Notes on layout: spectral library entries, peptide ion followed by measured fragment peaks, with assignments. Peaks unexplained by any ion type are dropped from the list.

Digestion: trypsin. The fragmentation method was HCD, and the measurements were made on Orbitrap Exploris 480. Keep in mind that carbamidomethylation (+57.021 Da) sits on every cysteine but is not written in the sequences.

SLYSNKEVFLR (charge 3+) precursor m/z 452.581
120.080 | 54 = Imm-F / 136.075 | 69 = Imm-Y / 158.091 | 8 = y1-NH3 / 173.127 | 100 = a2 / 175.118 | 35 = y1 / 183.112 | 8 = b2-H2O
201.122 | 27 = b2 / 229.117 | 8 = EV internal / 288.201 | 7 = y2 / 435.265 | 13 = y3 / 496.779 | 8 = y8++ / 534.337 | 19 = y4
578.312 | 15 = y9++ / 663.377 | 27 = y5 / 791.477 | 8 = y6
ID confidence: 0.99

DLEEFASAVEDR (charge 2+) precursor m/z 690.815
120.080 | 100 = Imm-F / 175.118 | 23 = y1 / 201.122 | 36 = a2 / 229.117 | 20 = b2 / 258.143 | 9 = SAV internal / 676.316 | 14 = y6
747.355 | 15 = y7 / 894.424 | 19 = y8 / 1023.467 | 13 = y9
ID confidence: 0.99

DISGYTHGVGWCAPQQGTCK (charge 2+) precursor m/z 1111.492
110.070 | 19 = Imm-H / 129.101 | 13 = y1-H2O / 201.122 | 16 = a2 / 229.117 | 13 = b2 / 307.141 | 35 = y2 / 354.175 | 10 = PQQ internal
408.189 | 18 = y3 / 465.210 | 42 = y4 / 576.240 | 17 = y5-NH3 / 593.266 | 23 = y5 / 637.274 | 12 = b6 / 746.341 | 15 = a7
756.324 | 13 = b7-H2O / 774.336 | 21 = b7 / 793.350 | 19 = y14++ / 800.368 | 12 = y7-H2O / 801.353 | 16 = y7-NH3 / 818.375 | 100 = y7
831.357 | 36 = b8 / 889.412 | 31 = y8 / 902.430 | 14 = a9 / 930.423 | 46 = b9 / 987.442 | 18 = b10 / 997.430 | 15 = y18++
1049.441 | 26 = y9 / 1173.528 | 18 = b11 / 1235.522 | 13 = y10 / 1292.541 | 52 = y11 / 1333.558 | 24 = b12 / 1391.602 | 14 = y12
1404.590 | 45 = b13 / 1448.632 | 47 = y13 / 1585.695 | 19 = y14 / 1629.705 | 10 = b15
ID confidence: 0.99